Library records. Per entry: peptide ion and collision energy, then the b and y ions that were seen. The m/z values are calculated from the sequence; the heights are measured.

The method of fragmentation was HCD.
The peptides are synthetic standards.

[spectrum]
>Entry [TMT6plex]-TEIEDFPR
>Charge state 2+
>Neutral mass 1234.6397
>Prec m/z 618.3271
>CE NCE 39
(175.12,30%) y1,
(272.17,18%) y2,
(331.22,9%) b1,
(419.24,100%) y3,
(460.26,25%) b2,
(534.27,10%) y4,
(573.34,14%) b3,
(663.31,3%) y5,
(702.39,14%) b4,
(776.39,6%) y6,
(817.41,78%) b5,
(905.44,4%) y7,
(964.48,8%) b6

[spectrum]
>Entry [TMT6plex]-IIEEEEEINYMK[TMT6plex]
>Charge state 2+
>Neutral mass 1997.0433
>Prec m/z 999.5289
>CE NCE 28
(343.25,100%) b1,
(376.28,69%) y1,
(456.34,60%) b2,
(507.32,43%) y2,
(585.38,44%) b3,
(670.38,31%) y3,
(714.42,31%) b4,
(784.42,54%) y4,
(843.47,30%) b5,
(897.51,30%) y5,
(972.51,27%) b6,
(1026.55,25%) y6,
(1101.55,39%) b7,
(1155.59,21%) y7,
(1214.64,31%) b8,
(1284.63,21%) y8,
(1328.68,20%) b9,
(1413.68,21%) y9,
(1491.74,16%) b10,
(1542.72,18%) y10,
(1622.78,10%) b11,
(1655.80,27%) y11

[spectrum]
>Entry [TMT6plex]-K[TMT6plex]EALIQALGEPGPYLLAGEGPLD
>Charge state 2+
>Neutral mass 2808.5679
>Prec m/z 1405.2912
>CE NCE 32
(247.13,5%) y2,
(344.18,42%) y3,
(401.20,41%) y4,
(530.25,6%) y5,
(587.27,22%) y6,
(587.43,14%) b1,
(658.30,24%) y7,
(716.47,16%) b2,
(771.39,13%) y8,
(787.51,18%) b3,
(804.99,11%) b11++,
(833.50,20%) b12++,
(882.03,2%) b13++,
(884.47,5%) y9,
(900.59,34%) b4,
(963.56,32%) b14++,
(1013.68,46%) b5,
(1020.10,36%) b15++,
(1076.64,23%) b16++,
(1112.16,13%) b17++,
(1141.73,40%) b6,
(1144.59,7%) y11,
(1201.61,3%) y12,
(1205.19,10%) b19++,
(1212.77,41%) b7,
(1233.70,5%) b20++,
(1298.66,44%) y13,
(1325.86,45%) b8,
(1338.77,2%) b22++,
(1382.88,21%) b9,
(1511.92,100%) b10,
(1608.97,2%) b11,
(1665.99,6%) b12,
(1926.11,2%) b14

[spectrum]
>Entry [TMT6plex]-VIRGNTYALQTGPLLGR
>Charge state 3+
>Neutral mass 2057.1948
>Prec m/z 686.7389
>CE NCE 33
(175.12,69%) y1,
(232.14,20%) y2,
(278.18,9%) y5++,
(299.72,13%) b3++,
(329.24,18%) b1,
(345.22,18%) y3,
(385.25,10%) b5++,
(435.77,20%) b6++,
(442.32,12%) b2,
(458.31,9%) y4,
(517.30,47%) b7++,
(552.82,100%) b8++,
(555.36,29%) y5,
(598.42,4%) b3,
(609.36,71%) b9++,
(612.38,70%) y6,
(645.36,3%) y12++,
(673.39,67%) b10++,
(713.43,96%) y7,
(723.92,18%) b11++,
(752.43,73%) b12++,
(800.95,9%) b13++,
(808.95,4%) y15++,
(841.49,73%) y8,
(857.50,22%) b14++,
(865.49,12%) y16++,
(870.54,7%) b6,
(914.04,4%) b15++,
(942.55,15%) b16++,
(954.57,42%) y9,
(1025.61,35%) y10,
(1033.60,16%) b7,
(1104.64,25%) b8,
(1188.67,20%) y11,
(1217.72,29%) b9,
(1289.72,8%) y12,
(1345.78,6%) b10,
(1403.76,4%) y13,
(1460.79,13%) y14,
(1503.85,6%) b12

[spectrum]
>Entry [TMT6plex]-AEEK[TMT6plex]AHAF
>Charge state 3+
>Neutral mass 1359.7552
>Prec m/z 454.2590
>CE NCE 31
(166.09,7%) y1,
(237.12,5%) y2,
(374.18,2%) y3,
(430.25,3%) b2,
(458.78,21%) b4++,
(494.30,100%) b5++,
(559.29,2%) b3,
(562.83,19%) b6++,
(598.35,1%) b7++

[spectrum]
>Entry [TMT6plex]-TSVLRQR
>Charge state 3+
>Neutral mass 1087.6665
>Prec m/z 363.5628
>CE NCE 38
(175.12,100%) y1,
(286.68,3%) y4++,
(303.18,21%) y2,
(331.22,19%) b1,
(379.74,11%) y6++,
(393.76,9%) b5++,
(418.25,62%) b2,
(517.32,27%) b3,
(630.40,7%) b4,
(758.46,4%) y6

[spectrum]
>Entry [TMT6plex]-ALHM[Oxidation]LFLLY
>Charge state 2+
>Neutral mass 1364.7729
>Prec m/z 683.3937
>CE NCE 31
(182.08,1%) y1,
(295.17,5%) y2,
(349.70,60%) b4++,
(406.24,92%) b5++,
(414.29,3%) b2,
(479.77,100%) b6++,
(536.31,30%) b7++,
(551.35,11%) b3,
(592.86,2%) b8++,
(698.39,5%) b4,
(811.47,5%) b5,
(958.54,7%) b6,
(1071.62,3%) b7

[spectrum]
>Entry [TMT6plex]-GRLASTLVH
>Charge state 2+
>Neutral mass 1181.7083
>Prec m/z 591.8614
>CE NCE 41
(156.08,100%) y1,
(255.15,10%) y2,
(357.73,2%) b5++,
(408.25,11%) b6++,
(443.29,5%) b2,
(464.79,8%) b7++,
(514.33,2%) b8++,
(556.38,2%) b3,
(627.41,1%) b4,
(714.45,2%) b5,
(815.49,16%) b6,
(928.58,22%) b7,
(1027.65,5%) b8

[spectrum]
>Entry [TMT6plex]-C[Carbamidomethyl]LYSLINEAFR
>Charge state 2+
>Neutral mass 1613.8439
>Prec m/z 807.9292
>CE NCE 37
(175.12,66%) y1,
(322.19,10%) y2,
(390.20,100%) b1,
(393.22,53%) y3,
(503.28,50%) b2,
(522.27,10%) y4,
(636.31,16%) y5,
(666.35,44%) b3,
(749.39,20%) y6,
(753.38,65%) b4,
(862.48,18%) y7,
(866.46,90%) b5,
(949.51,48%) y8,
(979.55,40%) b6,
(1093.59,23%) b7,
(1112.57,67%) y9,
(1222.63,25%) b8,
(1225.66,50%) y10,
(1293.67,13%) b9,
(1440.74,15%) b10